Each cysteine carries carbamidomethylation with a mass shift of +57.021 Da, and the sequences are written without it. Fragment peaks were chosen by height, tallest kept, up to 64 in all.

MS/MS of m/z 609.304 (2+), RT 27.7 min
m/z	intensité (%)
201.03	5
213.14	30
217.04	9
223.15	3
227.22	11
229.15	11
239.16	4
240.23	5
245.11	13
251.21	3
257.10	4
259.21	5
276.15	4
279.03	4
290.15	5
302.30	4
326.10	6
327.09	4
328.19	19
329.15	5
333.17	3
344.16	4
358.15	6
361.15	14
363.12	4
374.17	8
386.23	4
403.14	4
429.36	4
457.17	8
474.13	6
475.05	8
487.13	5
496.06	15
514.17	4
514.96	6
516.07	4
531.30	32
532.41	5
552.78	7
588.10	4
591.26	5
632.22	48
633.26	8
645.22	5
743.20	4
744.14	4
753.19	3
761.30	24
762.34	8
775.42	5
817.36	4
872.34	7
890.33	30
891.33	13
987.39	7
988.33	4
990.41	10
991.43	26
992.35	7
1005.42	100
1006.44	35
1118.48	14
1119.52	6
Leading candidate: VLDEETGLADR
How sure: 99%
Close rivals: -
Modifications: none
Formula: C50H84N14O21
Intensity explained: 62%
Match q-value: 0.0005
Species: Bacillus subtilis
Termini: one end was not made by the enzyme
Order not shown by the fragments: D10-R11
Interpreted peaks: 290.15 (y2) | 361.15 (y3) | 474.13 (y4) | 531.30 (y5) | 632.22 (y6) | 761.30 (y7) | 890.33 (y8) | 1005.42 (y9) | 1118.48 (y10) | 213.14 (b2) | 328.19 (b3) | 457.17 (b4) | 344.16 (y3-NH3) | 514.17 (y5-NH3) | 872.34 (y8-H2O) | 987.39 (y9-H2O) | 532.41 (y5 isotope) | 633.26 (y6 isotope) | 762.34 (y7 isotope) | 891.33 (y8 isotope) | 1006.44 (y9 isotope) | 1119.52 (y10 isotope)

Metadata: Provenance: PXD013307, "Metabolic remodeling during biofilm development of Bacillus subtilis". The sample derives from Bacillus subtilis subsp. subtilis NCIB 3610 = ATCC 6051 = DSM 10. Sample conditions: strain: NCIB 3610; material: pellicle biofilm cells; time: 32 h. The proteins underwent trypsin digestion. Fragmentation was carried out by HCD. MS2 resolution: low (0.5 m/z tolerance).